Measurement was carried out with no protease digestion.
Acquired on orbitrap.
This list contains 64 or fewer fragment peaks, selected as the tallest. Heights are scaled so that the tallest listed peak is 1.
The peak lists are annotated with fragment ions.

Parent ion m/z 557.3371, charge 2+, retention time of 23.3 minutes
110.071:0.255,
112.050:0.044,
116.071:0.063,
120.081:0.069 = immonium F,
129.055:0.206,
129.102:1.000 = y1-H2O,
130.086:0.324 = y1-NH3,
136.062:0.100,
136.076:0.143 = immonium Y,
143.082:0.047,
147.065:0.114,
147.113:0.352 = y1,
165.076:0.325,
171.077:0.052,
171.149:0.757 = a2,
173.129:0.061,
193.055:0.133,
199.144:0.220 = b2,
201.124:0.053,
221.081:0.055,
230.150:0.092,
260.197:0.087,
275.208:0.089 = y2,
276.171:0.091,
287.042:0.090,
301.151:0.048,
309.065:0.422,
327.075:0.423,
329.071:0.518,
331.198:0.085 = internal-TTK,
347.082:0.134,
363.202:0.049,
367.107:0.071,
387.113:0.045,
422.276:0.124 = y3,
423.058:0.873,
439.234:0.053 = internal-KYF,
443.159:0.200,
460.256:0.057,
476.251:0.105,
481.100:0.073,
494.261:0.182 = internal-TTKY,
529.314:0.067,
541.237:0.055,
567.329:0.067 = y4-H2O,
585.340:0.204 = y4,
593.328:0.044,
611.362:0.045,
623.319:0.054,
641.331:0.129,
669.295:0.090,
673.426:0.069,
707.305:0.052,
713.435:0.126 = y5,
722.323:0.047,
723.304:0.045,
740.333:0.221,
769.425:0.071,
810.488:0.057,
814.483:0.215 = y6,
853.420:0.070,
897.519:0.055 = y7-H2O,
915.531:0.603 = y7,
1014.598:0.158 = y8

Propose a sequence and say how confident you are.
VVTTKYFKK
Reliability: 99%